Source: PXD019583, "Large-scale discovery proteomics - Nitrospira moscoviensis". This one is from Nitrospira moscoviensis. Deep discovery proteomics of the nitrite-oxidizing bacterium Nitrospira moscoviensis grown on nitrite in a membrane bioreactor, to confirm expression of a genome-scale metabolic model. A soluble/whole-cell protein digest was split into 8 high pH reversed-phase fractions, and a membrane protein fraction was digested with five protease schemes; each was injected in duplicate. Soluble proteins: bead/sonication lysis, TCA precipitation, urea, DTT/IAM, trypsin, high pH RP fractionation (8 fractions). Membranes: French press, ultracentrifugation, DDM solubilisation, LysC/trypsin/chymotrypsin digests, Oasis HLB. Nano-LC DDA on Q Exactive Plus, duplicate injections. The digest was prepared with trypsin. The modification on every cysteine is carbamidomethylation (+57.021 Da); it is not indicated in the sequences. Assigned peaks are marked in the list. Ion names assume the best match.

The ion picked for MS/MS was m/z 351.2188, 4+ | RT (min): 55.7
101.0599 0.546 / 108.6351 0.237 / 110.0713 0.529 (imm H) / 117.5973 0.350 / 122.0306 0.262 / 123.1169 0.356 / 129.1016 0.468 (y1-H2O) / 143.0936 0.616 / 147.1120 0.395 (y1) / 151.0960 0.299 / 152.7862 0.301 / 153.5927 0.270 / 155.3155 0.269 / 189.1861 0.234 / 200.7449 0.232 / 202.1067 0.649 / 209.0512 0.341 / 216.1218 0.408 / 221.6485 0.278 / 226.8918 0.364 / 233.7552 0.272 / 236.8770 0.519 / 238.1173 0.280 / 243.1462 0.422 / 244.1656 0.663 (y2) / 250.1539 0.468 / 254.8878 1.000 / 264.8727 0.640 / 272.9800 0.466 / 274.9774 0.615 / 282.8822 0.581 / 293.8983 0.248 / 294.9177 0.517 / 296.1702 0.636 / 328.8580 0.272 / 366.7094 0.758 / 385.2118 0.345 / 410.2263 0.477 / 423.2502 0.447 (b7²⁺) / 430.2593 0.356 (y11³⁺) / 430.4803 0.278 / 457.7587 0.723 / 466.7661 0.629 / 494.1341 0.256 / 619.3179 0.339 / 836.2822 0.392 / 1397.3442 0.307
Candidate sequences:
  LIDRLPHLSLPK, probability 0.90
Modifications: none; Chemical formula: C65H112N18O16; Bonds covered: 4 of 11; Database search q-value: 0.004; Protein: Serine aminopeptidase S33 domain-containing protein (NITMOv2_4550, A0A0K2GJ96); Location: 181-192; Protein's organism: Nitrospira moscoviensis; Neutral mass: 1400.846 Da; Residues the ladder does not order: I2-H7, L8-L10